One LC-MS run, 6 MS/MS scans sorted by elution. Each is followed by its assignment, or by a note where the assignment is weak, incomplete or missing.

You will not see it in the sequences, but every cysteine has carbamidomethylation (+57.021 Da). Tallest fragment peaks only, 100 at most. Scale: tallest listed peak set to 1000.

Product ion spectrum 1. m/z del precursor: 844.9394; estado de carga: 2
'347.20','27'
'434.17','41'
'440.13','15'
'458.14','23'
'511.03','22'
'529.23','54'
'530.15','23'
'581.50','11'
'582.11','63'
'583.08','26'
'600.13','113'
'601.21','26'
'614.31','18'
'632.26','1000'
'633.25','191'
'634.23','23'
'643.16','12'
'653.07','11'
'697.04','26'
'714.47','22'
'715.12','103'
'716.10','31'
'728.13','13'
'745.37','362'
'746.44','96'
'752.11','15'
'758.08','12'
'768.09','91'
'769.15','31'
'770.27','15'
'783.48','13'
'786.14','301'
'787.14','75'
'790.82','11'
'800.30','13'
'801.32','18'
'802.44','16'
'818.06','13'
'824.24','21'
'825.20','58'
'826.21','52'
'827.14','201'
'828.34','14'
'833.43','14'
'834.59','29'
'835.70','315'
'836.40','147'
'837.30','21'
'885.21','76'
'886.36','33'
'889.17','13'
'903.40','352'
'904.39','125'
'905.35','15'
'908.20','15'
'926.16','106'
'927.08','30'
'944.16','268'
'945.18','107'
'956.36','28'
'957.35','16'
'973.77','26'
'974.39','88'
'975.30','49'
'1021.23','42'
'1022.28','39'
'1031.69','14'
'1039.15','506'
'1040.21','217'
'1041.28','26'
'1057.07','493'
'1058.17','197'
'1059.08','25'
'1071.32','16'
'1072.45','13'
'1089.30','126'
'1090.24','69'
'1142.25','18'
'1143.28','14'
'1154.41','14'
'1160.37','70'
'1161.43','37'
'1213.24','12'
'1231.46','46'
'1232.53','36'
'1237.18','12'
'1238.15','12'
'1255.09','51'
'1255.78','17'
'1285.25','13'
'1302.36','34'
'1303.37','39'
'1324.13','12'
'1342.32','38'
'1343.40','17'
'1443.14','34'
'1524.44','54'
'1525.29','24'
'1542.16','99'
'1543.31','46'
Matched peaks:
347.20: y3
434.17: y4
458.14: b5
511.03: b6-H2O
529.23: b6
530.15: b6 M+1
582.11: b7-H2O
583.08: b7-H2O M+1
600.13: b7
601.21: b7 M+1
632.26: y6
633.25: y6 M+1
697.04: b8-H2O
715.12: b8
716.10: b8 M+1
745.37: y7
746.44: y7 M+1
768.09: b9-H2O
769.15: b9-H2O M+1
786.14: b9
787.14: b9 M+1
825.20: b10-H2O
835.70: parent-H2O 2+
885.21: y9-H2O
903.40: y9
904.39: y9 M+1
926.16: b11-H2O
927.08: b11-H2O M+1
944.16: b11
945.18: b11 M+1
956.36: y10-H2O
974.39: y10
975.30: y10 M+1
1057.07: b12
1058.17: b12 M+1
1089.30: y11
1090.24: y11 M+1
1160.37: y12
1161.43: y12 M+1
1231.46: y13
1232.53: y13 M+1
1342.32: b15
1343.40: b15 M+1
1524.44: b17-H2O
1525.29: b17-H2O M+1
Peptide call: ADTVAAADAGTLPTSTVK
Estimated confidence: firm
Mass error: +0.8 ppm; Matched intensity: 72%; Backbone bonds with an ion: 9 of 17

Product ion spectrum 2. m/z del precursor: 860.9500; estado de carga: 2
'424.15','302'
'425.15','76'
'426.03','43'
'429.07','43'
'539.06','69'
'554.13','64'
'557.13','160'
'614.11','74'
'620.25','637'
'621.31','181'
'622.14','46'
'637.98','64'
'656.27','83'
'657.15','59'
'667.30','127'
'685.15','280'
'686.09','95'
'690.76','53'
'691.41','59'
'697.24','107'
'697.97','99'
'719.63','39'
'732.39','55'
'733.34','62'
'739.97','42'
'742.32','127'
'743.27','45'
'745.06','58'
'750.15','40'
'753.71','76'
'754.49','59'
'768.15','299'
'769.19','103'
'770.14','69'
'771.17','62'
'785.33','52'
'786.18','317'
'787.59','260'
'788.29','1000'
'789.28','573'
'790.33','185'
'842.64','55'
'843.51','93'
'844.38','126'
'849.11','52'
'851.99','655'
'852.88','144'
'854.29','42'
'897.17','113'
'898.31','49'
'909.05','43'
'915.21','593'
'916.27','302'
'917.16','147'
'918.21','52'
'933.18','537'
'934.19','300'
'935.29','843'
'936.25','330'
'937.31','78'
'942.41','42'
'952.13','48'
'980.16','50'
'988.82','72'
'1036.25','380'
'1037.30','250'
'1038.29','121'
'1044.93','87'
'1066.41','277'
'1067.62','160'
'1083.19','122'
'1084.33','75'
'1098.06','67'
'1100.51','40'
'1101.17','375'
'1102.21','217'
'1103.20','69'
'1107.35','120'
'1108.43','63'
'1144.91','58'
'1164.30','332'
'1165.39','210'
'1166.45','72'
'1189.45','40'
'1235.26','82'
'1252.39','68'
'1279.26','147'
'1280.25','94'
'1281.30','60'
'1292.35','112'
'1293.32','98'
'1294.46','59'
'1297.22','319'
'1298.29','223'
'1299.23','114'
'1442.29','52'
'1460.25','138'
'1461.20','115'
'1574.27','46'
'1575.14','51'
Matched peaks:
424.15: y3
425.15: y3 M+1
429.07: b4
539.06: b6-H2O
554.13: y10 2+
557.13: b6
614.11: b7
620.25: y5
621.31: y5 M+1
685.15: b8
686.09: b8 M+1
697.24: y14 2+
753.71: y15 2+
768.15: b9-H2O
769.19: b9-H2O M+1
786.18: b9
788.29: y7
789.28: y7 M+1
851.99: parent-H2O 2+
915.21: b10-H2O
916.27: b10-H2O M+1
933.18: b10
934.19: b10 M+1
935.29: y8
936.25: y8 M+1
1036.25: y9
1037.30: y9 M+1
1101.17: b12
1102.21: b12 M+1
1107.35: y10
1108.43: y10 M+1
1164.30: y11
1165.39: y11 M+1
1235.26: y12
1292.35: y13
1293.32: y13 M+1
Peptide call: VDITGAGATFPAPVYNK
Estimated confidence: firm
Mass error: +1.3 ppm; Matched intensity: 64%; Backbone bonds with an ion: 11 of 16

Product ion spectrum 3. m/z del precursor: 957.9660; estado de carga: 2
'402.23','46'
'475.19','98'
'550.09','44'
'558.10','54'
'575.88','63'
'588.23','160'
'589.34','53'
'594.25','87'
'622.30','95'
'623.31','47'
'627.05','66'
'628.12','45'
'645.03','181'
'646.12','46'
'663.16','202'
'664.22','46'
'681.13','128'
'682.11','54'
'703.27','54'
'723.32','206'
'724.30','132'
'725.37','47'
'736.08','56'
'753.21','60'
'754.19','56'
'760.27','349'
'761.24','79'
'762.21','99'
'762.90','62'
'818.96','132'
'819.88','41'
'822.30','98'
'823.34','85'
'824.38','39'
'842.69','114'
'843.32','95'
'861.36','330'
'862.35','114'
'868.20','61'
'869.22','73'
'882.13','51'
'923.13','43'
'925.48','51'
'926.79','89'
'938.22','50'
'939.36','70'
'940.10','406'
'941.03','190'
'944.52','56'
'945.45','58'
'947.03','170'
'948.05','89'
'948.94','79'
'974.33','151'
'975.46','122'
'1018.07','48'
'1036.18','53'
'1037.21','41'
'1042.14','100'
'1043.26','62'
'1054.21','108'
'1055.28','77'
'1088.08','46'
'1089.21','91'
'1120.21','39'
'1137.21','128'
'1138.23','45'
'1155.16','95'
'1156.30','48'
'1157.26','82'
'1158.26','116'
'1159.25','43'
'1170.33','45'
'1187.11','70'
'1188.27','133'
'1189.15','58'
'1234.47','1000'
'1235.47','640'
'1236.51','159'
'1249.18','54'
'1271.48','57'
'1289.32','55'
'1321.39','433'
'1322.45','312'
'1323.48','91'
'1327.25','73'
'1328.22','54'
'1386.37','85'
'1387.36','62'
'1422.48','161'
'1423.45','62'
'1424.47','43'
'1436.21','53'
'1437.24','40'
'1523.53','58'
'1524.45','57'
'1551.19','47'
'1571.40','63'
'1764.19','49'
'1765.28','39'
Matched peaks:
402.23: y4
475.19: b4-H2O
588.23: y5
589.34: y5 M+1
594.25: b5
663.16: b6-H2O
664.22: b6-H2O M+1
681.13: b6
682.11: b6 M+1
703.27: y6
760.27: y7
761.24: y7 M+1
762.21: y14 2+
818.96: y15 2+
843.32: y8-H2O
861.36: y8
862.35: y8 M+1
923.13: b8-H2O
974.33: y9
1054.21: b9
1055.28: b9 M+1
1137.21: y10 or b10-H2O
1155.16: b10
1156.30: b10 M+1
1234.47: y11
1235.47: y11 M+1
1321.39: y12
1322.45: y12 M+1
1327.25: b12
1328.22: b12 M+1
1422.48: y13
1423.45: y13 M+1
1523.53: y14
1524.45: y14 M+1
Peptide call: YDITTSPYLTGDWGGLR
Estimated confidence: firm
Mass error: +0.8 ppm; Matched intensity: 52%; Backbone bonds with an ion: 11 of 16

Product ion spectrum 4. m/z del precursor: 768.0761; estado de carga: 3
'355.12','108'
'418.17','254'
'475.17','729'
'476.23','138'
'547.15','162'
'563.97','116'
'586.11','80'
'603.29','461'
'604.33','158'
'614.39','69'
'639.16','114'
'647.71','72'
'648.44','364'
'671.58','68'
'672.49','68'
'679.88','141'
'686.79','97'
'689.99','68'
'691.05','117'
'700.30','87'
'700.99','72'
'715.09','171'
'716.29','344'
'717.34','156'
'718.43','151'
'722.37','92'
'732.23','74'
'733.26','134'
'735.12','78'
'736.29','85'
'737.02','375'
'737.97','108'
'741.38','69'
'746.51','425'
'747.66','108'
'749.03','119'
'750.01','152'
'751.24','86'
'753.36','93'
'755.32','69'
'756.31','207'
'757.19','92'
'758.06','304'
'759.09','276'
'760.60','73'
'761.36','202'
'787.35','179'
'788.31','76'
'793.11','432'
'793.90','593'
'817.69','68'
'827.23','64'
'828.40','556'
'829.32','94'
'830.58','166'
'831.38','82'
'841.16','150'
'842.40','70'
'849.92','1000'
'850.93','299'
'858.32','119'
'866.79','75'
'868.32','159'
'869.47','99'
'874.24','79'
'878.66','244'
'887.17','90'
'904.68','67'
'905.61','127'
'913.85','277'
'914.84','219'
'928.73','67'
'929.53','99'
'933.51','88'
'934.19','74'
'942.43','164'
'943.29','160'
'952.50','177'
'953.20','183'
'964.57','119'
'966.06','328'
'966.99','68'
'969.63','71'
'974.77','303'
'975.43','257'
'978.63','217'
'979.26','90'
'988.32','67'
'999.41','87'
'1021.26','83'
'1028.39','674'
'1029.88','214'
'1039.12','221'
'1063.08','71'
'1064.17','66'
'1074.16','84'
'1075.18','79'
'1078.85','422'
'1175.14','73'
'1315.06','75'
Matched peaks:
418.17: y3
475.17: y4
476.23: y4 M+1
563.97: y10 2+
603.29: y5
604.33: y5 M+1
614.39: y11 2+
716.29: y6
717.34: y6 M+1
722.37: y13 2+
737.02: b14 2+
758.06: y14 2+
787.35: b7
788.31: b7 M+1
793.90: b15 2+
849.92: b16 2+
933.51: b18-H2O 2+
942.43: b18 2+ or b9-NH3
964.57: y18 2+
999.41: b19 2+
1021.26: y19 2+
Peptide call: FLIVSNIATDTPEAIIQGNER as its M+1 isotope
Estimated confidence: firm
Matched intensity: 32%; Backbone bonds with an ion: 12 of 20

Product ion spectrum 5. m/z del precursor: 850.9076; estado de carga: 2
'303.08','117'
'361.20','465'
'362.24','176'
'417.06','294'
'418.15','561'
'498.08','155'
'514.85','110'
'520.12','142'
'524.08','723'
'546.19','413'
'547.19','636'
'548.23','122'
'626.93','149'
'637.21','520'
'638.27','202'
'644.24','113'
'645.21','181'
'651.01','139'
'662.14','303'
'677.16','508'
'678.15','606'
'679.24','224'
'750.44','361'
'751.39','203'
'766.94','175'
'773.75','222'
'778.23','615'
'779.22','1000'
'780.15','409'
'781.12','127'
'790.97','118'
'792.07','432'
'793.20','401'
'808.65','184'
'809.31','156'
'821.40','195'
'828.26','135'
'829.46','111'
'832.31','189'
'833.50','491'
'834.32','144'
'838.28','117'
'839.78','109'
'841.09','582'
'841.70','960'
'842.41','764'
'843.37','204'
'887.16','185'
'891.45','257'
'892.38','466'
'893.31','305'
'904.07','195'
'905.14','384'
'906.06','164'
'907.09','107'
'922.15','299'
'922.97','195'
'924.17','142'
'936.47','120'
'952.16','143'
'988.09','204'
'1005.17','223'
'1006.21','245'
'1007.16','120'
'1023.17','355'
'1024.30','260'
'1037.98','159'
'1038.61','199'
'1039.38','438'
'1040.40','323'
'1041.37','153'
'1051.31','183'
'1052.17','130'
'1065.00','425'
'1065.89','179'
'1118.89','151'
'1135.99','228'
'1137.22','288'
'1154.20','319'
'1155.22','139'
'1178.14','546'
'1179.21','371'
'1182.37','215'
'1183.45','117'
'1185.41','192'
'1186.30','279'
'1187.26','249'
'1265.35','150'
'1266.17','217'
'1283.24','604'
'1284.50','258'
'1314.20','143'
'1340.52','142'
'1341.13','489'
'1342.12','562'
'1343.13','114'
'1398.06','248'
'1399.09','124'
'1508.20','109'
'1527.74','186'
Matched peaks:
303.08: y3
417.06: y4
498.08: b5-NH3
546.19: y5
644.24: b6-H2O
645.21: b6-NH3
662.14: b6
677.16: y6
750.44: y13 2+
778.23: y7
809.31: b7
841.70: parent-H2O 2+
891.45: y8
1185.41: y10
Peptide call: SLANEFFLTMENGAR as its M+1 isotope
Estimated confidence: tentative
Alternative assignments: SLANEFFLTMEN[Deamidated]GAR (tentative)

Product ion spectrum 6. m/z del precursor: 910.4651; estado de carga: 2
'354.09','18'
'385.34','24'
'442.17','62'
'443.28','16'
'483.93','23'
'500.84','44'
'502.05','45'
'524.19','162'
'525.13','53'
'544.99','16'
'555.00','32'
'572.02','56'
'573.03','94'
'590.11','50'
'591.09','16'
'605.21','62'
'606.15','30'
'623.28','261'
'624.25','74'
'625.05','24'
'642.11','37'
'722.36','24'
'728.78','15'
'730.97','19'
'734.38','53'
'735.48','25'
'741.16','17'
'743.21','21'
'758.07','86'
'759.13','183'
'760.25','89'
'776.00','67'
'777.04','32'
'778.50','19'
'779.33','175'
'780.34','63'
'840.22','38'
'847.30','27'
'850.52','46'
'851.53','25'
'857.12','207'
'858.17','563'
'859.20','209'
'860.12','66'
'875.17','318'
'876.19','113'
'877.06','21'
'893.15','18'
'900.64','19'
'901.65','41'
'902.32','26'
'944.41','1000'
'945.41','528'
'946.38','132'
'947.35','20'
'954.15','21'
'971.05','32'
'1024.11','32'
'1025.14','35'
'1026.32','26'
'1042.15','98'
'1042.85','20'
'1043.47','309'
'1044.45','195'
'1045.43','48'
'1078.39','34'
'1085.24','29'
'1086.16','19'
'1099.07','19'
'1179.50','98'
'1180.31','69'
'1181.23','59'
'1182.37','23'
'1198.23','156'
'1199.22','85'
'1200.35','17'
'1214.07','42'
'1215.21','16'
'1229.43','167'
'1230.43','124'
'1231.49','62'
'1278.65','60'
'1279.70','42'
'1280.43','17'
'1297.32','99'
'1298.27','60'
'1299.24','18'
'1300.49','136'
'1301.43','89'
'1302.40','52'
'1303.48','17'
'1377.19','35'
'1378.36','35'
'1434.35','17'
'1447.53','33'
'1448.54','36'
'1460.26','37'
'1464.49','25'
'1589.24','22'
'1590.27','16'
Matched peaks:
442.17: y4
443.28: y4 M+1
502.05: b5-NH3
572.02: b6-H2O
573.03: b6-NH3
590.11: b6
591.09: b6 M+1
605.21: y5
606.15: y5 M+1
734.38: y6
735.48: y6 M+1
758.07: b7-H2O
759.13: b7-NH3
760.25: b7-NH3 M+1
776.00: b7
777.04: b7 M+1
847.30: y7
857.12: b8-H2O
858.17: b8-NH3
859.20: b8-NH3 M+1
875.17: b8
876.19: b8 M+1
944.41: y8
945.41: y8 M+1
954.15: b9-H2O
1043.47: y9
1044.45: y9 M+1
1085.24: b10
1086.16: b10 M+1
1229.43: y10
1230.43: y10 M+1
1300.49: y11
1301.43: y11 M+1
1447.53: y12
1448.54: y12 M+1
Peptide call: EGNAFAWVPIEYGPLR as its M+1 isotope
Estimated confidence: firm
Matched intensity: 62%; Backbone bonds with an ion: 9 of 15

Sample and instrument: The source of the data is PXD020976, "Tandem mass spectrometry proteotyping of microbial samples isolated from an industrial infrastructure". Proteins were cut into peptides with trypsin. MS used: LTQ Orbitrap. Fragment tolerance: 0.5 m/z.